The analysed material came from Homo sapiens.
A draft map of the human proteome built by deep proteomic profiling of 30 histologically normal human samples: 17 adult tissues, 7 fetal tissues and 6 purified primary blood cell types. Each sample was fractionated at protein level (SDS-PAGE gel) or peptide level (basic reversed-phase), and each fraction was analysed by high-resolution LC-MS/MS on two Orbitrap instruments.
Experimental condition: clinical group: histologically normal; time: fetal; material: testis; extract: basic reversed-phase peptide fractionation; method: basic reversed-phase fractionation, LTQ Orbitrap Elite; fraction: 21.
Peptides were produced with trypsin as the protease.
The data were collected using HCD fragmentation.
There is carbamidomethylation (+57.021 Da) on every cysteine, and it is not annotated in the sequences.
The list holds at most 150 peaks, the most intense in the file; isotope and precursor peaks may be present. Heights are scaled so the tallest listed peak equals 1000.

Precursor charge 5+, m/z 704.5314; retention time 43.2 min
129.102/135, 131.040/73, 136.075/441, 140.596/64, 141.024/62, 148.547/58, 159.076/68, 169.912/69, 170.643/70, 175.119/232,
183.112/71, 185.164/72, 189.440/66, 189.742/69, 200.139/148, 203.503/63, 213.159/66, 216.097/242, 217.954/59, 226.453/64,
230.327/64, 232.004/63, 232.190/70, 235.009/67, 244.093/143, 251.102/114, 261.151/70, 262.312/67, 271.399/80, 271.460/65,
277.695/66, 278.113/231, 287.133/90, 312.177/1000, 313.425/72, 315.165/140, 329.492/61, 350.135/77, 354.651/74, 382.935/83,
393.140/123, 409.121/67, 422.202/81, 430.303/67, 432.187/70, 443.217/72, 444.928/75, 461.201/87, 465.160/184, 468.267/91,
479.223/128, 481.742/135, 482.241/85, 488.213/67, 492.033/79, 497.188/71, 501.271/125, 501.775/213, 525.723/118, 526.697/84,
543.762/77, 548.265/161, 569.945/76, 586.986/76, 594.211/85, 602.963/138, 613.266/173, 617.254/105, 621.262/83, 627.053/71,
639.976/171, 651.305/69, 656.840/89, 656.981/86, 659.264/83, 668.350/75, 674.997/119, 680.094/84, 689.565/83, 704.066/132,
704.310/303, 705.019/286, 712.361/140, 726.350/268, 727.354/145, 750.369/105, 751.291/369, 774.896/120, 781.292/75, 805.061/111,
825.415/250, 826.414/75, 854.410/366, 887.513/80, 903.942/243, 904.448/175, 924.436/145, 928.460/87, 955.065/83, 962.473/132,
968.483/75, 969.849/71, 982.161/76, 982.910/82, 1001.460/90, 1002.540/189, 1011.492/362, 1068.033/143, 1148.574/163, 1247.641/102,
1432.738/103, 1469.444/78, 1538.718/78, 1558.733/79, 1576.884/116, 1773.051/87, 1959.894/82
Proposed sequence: TGGAYGEDLGADYNLSQVCDGKVSVHVIEGDHR - 99%
Mass error: +1.1 ppm; Protein match: Fatty acid synthase (FASN, P49327); Residues: 2450-2482; Neutral mass: 3517.621 Da; Stretches of unproven order: T1-G2, Y5-D8, L9-Y13, S16-Q17, C19-K22, S24-V25, E29-D31
Annotated peaks: 136.075 -> Imm-Y | 159.076 -> b2+ | 175.119 -> y1+ | 185.164 -> int VI-CO | 213.159 -> int VI | 216.097 -> b3+ | 244.093 -> int GAD | 278.113 -> int YN | 287.133 -> b4+ | 312.177 -> y2+ | 315.165 -> int NLS | 350.135 -> int YGE | 393.140 -> int DYN | 432.187 -> b5-H2O+ | 465.160 -> int YGED | 481.742 -> y8++ | 482.241 -> y8++ isotope | 569.945 -> y15+++ | 602.963 -> y16+++ | 613.266 -> y5+ | 712.361 -> y19+++ | 726.350 -> y6+ | 727.354 -> y6+ isotope | 750.369 -> y20+++ | 751.291 -> b8+ | 825.415 -> y7+ | 826.414 -> y7+ isotope | 854.410 -> y15++ | 903.942 -> y16++ | 904.448 -> y16++ isotope | 962.473 -> y8+ | 1011.492 -> y18++ | 1068.033 -> y19++ | 1148.574 -> y10+ | 1247.641 -> y11+